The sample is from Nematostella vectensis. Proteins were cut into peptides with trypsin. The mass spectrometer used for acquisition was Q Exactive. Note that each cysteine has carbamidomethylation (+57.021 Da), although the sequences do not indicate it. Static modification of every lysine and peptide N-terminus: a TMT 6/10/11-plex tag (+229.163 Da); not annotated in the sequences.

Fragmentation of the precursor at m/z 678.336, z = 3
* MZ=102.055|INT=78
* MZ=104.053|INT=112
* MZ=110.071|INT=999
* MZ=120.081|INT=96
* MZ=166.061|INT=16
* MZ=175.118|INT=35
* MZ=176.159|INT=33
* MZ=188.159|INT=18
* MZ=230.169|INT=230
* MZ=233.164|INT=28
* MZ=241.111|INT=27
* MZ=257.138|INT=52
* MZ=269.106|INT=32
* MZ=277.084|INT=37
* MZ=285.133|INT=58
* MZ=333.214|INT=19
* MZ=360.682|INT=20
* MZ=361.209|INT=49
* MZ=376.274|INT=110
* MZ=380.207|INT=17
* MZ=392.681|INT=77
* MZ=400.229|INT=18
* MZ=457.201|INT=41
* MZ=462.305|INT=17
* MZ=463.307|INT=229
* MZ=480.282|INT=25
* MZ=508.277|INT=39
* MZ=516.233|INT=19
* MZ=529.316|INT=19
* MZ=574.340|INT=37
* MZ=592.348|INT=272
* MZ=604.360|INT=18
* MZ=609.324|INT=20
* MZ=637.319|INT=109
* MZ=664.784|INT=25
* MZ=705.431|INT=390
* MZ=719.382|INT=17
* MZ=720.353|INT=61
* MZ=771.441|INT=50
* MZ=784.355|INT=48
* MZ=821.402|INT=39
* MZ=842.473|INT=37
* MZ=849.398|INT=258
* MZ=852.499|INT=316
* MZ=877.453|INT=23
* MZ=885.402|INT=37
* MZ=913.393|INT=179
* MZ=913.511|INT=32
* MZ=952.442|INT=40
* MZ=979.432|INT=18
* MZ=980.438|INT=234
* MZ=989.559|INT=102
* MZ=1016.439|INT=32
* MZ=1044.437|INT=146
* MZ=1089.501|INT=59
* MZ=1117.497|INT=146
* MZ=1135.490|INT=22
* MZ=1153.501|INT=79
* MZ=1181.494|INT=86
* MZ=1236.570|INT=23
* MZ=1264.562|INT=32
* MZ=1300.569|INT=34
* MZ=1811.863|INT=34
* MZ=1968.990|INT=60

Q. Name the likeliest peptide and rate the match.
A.
- MFEM(ox)EMHFLESK (very strong)

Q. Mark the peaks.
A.
110.07	imm(H)
705.43	y4
852.50	y5
592.35	y3
849.40	b5-CH4SO
980.44	b6-CH4SO
230.17	intact tag
463.31	y2
913.39	b5
1044.44	b6
1117.50	b7-CH4SO
104.05	imm(M)
376.27	y1
637.32	b3
989.56	y6
120.08	imm(F)
1181.49	b7
1153.50	a7
102.06	imm(E)
720.35	b4-CH4SO
285.13	internal-HF
257.14	internal-HF-CO
361.21	b1
784.36	b4
508.28	b2
277.08	internal-EM(ox)
885.40	a5
574.34	y3-H2O
269.11	internal-MH
1016.44	a6
1264.56	b8-CH4SO
241.11	internal-MH-CO
480.28	a2
664.78	b8^2
609.32	a3
333.21	a1